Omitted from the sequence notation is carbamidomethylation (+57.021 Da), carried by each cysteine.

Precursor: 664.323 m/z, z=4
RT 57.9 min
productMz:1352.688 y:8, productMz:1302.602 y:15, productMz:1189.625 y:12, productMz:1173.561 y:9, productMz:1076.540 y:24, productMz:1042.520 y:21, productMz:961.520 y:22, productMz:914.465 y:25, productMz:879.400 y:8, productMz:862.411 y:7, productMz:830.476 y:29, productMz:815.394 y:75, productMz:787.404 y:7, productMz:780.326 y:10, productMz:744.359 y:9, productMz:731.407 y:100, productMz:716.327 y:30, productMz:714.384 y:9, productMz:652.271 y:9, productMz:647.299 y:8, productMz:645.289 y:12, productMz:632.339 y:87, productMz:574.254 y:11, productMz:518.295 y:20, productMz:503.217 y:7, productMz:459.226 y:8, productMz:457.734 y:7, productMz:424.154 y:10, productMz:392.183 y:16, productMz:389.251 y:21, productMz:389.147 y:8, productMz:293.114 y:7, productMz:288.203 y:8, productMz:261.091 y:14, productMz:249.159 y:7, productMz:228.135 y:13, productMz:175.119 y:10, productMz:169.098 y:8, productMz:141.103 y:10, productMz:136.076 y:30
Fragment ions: y1+ = 175.12, y2+ = 288.20, y3+ = 389.25, y4+ = 518.30, y5+ = 632.34, y6+ = 731.41, y7+ = 830.48, y8+ = 961.52, y9+ = 1076.54, y10+ = 1189.63, y11+ = 1352.69, b2+ = 169.10, b6+ = 645.29, b7+ = 716.33, b8+ = 815.39, b9+ = 914.47, b10+ = 1042.52, b11+ = 1173.56, b12+ = 1302.60, y6-NH3+ = 714.38, y14-NH3++ = 862.41, a2+ = 141.10, a8+ = 787.40, int. VQ = 228.14, int. ME = 261.09, int. EY = 293.11, int. QME = 389.15, int. YLD = 392.18, int. MEY = 424.15, int. PPTY = 459.23, int. PPTYD = 574.25, Y immonium = 136.08
ID: APPTYDAVVQMEYLDMVVNETLR (90%)
Mods: none
Elemental formula: C117H184N28O38S2
Intensity explained: 91%
Protein: Cytochrome P450 3A5 (CYP3A5, P20815)
Observed mass: 2653.263 Da
Residues whose order the peaks leave open: A1-P2, P3-D6

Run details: This sample is of Homo sapiens origin. Proteolysis: trypsin. Ions fragmented via HCD.